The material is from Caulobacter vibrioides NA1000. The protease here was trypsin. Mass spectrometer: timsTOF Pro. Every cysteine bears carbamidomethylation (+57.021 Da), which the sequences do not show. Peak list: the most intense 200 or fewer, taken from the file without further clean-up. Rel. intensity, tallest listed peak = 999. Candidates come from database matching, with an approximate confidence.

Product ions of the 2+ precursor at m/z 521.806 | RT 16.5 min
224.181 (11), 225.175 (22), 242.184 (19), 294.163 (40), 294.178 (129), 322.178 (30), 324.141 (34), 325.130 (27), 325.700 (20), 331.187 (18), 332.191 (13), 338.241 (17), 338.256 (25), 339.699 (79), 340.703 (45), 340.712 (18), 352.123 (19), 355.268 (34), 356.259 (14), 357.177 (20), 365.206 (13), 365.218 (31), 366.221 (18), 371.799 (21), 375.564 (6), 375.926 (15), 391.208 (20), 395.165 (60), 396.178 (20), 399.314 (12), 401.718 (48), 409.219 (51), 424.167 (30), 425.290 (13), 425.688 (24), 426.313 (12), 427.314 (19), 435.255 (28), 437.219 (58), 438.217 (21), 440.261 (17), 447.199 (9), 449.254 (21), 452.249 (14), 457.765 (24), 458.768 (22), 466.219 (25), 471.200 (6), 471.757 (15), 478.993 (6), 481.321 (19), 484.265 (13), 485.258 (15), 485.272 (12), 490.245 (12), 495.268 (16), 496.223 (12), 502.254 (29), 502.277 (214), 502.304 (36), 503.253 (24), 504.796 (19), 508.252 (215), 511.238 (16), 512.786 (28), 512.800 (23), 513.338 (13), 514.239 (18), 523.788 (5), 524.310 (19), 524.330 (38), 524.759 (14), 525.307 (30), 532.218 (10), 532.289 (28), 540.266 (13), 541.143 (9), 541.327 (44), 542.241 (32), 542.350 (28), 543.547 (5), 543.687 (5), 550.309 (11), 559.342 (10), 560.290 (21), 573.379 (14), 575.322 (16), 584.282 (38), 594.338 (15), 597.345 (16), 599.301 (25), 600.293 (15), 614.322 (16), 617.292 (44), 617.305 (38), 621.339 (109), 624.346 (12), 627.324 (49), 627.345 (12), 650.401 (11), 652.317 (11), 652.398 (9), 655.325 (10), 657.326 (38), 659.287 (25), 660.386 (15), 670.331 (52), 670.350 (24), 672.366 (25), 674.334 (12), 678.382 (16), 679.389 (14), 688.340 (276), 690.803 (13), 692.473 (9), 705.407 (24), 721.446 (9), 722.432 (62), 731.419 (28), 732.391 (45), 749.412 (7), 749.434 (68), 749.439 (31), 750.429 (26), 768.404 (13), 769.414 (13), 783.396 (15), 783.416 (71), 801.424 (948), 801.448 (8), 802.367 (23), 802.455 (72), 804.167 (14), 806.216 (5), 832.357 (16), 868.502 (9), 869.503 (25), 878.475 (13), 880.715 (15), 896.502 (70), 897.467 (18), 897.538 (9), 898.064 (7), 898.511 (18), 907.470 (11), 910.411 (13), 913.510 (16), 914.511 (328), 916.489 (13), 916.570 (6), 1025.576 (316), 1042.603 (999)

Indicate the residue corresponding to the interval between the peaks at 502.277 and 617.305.
The gap comes to 115.028. The residue that fits is aspartate (D), residue mass 115.027.

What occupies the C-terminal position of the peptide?
Lysine (K).

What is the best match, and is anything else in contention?
- KLIADHAFK (0.99)

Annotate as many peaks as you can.
242.184: b2, 294.178: y2, 331.187: b6-NH3^2, 338.241: b3-NH3, 339.699: b6^2, 355.268: b3, 365.218: y3, 395.165: ADHA internal, 426.313: b4, 449.254: y8-NH3^2, 457.765: y8^2, 471.200: DHAF internal, 484.265: y4-H2O, 485.258: y4-NH3, 502.277: y4, 512.800: precursor-H2O^2, 513.338: a5, 524.310: b5-NH3, 541.327: b5, 599.301: y5-H2O, 617.305: y5, 650.401: a6, 660.386: b6-H2O, 670.331: y6-H2O, 678.382: b6, 679.389: b6 iso1, 688.340: y6, 731.419: b7-H2O, 732.391: b7-NH3, 749.434: b7, 783.416: y7-H2O, 801.424: y7, 868.502: a8, 878.475: b8-H2O, 896.502: b8, 897.467: y8-NH3, 914.511: y8, 1042.603: precursor

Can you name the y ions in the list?
y2, y3, y4, y5, y6, y7 and y8.